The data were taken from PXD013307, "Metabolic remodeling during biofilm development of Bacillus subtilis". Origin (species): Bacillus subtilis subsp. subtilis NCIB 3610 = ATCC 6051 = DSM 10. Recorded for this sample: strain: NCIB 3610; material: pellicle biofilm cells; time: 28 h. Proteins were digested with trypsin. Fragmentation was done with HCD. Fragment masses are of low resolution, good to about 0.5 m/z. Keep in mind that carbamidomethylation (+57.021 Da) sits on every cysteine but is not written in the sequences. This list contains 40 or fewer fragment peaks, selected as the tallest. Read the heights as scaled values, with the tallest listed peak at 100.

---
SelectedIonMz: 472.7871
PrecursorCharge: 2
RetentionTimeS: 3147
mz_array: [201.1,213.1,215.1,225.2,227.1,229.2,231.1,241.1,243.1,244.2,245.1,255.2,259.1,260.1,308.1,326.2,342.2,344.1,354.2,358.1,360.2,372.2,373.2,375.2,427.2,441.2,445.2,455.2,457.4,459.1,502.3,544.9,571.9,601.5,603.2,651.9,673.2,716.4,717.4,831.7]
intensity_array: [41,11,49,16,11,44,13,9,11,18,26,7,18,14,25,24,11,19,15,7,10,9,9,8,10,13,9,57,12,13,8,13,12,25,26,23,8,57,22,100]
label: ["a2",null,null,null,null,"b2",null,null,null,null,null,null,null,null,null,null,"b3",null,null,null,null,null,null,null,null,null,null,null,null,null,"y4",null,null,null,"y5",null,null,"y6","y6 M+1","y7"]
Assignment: IDLTELLK
Confidence: 99%
Elemental formula: C43H77N9O14
Theoretical neutral mass: 943.5590 Da
Explained intensity: 37%
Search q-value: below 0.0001
From protein: Probable 3'-5' exonuclease KapD (kapD, O05231)
Position in protein: 195-202
Protein's organism: Bacillus subtilis
Precursor neutral mass: 943.560 Da